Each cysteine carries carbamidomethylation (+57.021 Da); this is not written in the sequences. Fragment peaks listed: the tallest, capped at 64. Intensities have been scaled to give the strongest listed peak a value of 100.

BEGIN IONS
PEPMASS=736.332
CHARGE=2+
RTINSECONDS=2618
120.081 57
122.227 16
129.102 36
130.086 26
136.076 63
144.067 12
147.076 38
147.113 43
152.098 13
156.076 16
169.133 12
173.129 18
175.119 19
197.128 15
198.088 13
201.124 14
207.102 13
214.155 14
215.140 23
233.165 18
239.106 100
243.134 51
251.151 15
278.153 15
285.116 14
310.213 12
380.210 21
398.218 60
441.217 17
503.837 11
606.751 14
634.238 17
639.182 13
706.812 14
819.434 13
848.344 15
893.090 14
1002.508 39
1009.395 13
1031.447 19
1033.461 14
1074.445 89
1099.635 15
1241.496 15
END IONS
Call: FLHPEEYDYMK [99%]
Mods: none; Molecular formula: C69H94N14O20S; Calculated mass: 1470.6490 Da; Bonds covered: 5 of 10; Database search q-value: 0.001; Protein match: Calumenin (CALU, O43852); Organism: Homo sapiens; Precursor neutral mass: 1470.649 Da; Stretches of unproven order: F1-H3, P4-E5, E6-D8
Explained peaks: 147.113: y(1) +K | 278.153: y(2) +M | 441.217: y(3) +Y | 848.344: y(6) +EYD | 1074.445: y(8) +PE | 398.218: b(3) +FLH | 1031.447: b(8) | 129.102: y(1)-H2O | 130.086: y(1)-NH3 | 380.210: b(3)-H2O | 233.165: a(2) | 251.151: int(LH) | 634.238: int(PEEYD) | 120.081: immonium F | 136.076: immonium Y

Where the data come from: Organism of origin: Homo sapiens. Conditions of this sample: strain: SMS-CTR; material: rhabdomyosarcoma cell line; genotype: HRAS Q61K mutant; extract: multiplexed kinase inhibitor bead enrichment. The protease here was trypsin. The spectra come from Q Exactive HF, and fragmentation was by HCD.